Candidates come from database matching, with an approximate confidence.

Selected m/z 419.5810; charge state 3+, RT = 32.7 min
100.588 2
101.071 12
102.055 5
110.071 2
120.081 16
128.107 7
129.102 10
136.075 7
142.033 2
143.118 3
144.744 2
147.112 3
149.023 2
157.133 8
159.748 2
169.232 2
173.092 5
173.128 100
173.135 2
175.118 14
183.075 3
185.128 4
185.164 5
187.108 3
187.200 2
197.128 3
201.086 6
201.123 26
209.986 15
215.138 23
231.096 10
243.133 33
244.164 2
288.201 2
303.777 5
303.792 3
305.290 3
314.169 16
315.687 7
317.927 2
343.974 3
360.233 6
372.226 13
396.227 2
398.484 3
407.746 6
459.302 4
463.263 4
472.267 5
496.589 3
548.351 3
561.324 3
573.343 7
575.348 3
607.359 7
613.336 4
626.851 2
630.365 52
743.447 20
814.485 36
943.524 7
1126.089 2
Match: TVLEALGNVK[Carbamidomethyl]R
Posterior probability: 90%
Next best: none in contention
Mods: carbamidomethylation on K10
Formula: C54H97N17O17
Calculated mass: 1255.7248 Da
Precursor neutral mass: 1255.721 Da
Order not shown by the fragments: T1-V2
Fragment annotation:
ion	m/z
a2	173.13
y5	630.37
y7	814.49
internal LE	243.13
b2	201.12
internal LE-CO	215.14
y6	743.45
internal LEA	314.17
y1	175.12
y6++	372.23
internal AL-CO	157.13
y4	573.34
y8	943.52
y5++	315.69
y7++	407.75
y2	360.23
internal EA	201.09
y8++	472.27
E immonium	102.06
internal EA-CO	173.09
y5-NH3	613.34
y3	459.30
y8-H2O++	463.26
internal AL	185.13
internal EA-H2O	183.08

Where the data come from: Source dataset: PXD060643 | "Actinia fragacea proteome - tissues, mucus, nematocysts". The biological material was derived from Actinia fragacea. Sample conditions: extract: SDT buffer protein extract, trypsin digest. Cleavage enzyme: trypsin. Spectra were acquired by HCD fragmentation; the instrument was Q Exactive HF.